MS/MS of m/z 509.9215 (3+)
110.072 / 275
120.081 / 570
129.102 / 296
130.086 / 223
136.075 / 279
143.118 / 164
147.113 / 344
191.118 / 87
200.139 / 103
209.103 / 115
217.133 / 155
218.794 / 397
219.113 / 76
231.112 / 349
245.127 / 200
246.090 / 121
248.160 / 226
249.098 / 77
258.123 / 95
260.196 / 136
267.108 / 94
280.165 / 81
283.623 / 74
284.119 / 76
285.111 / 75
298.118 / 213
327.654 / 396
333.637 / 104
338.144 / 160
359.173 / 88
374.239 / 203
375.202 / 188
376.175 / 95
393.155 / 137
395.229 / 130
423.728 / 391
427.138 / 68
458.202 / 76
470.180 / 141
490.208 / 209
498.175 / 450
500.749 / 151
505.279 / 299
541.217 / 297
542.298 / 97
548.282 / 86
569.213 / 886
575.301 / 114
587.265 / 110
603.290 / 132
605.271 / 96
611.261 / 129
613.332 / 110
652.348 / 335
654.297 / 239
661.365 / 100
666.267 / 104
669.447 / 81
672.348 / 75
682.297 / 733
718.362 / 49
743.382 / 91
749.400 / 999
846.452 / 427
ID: AC[Carbamidomethyl]EHALPPFMNLK (prob. 99%)
Molecular formula: C68H106N18O18S2
Error: +3.5 ppm
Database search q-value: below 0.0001
From protein: Large ribosomal subunit protein uL29m (mRpL47, Q8T3V6)
Location: 176-188
Observed mass: 1526.743 Da
Order taken from the database: A1-H4
Labelled peaks:
ion	m/z
y(6)	749.40
b(5)	569.21
b(6)	682.30
imm F	120.08
b(4)	498.18
y(7)	846.45
y(7)^2	423.73
y(1)	147.11
y(5)	652.35
y(4)	505.28
a(5)	541.22
y(1)-H2O	129.10
imm H	110.07
a(6)	654.30
y(1)-NH3	130.09
int PFMN	490.21
y(3)	374.24
int PF	245.13
y(6)^2	375.20
int EHA	338.14
int PF-CO	217.13
a(4)	470.18
int FMN	393.16
y(2)	260.20
int MN	246.09
int HA	209.10
int PPFMN	587.27
int EH	267.11
int MNL	359.17
int EH-H2O	249.10
b(5)^2	285.11
int C[Carbamidomethyl]EH	427.14

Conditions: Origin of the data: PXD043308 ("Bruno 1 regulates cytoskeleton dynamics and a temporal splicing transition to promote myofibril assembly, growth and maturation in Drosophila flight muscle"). The sample is from Drosophila melanogaster. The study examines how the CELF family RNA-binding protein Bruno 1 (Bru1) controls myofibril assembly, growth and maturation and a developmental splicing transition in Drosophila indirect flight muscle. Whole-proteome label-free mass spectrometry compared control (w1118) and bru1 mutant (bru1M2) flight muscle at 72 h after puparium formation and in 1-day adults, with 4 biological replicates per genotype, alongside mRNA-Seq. Protease: trypsin. MS2 spectra: HCD, acquired on Q Exactive HF.